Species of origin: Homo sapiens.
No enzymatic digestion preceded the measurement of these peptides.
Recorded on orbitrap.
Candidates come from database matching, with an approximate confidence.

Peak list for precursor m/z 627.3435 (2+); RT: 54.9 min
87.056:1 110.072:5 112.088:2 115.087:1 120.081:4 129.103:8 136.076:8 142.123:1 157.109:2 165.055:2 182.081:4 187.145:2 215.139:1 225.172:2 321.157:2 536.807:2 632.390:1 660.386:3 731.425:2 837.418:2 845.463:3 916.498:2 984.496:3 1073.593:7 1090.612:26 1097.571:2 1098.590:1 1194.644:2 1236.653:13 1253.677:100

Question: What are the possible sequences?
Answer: RLFSGVANARY
Reliability: 99%

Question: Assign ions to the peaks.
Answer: 87.056: imm(N), 112.088: imm(R-NH3), 120.081: imm(F), 136.076: imm(Y), 182.081: y1, 321.157: y2-NH3, 536.807: b10++, 632.390: a6, 660.386: b6, 731.425: b7, 837.418: y8, 845.463: b8, 916.498: b9, 984.496: y9, 1097.571: y10, 1253.677: prec

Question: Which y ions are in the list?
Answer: y1, y8, y9 and y10.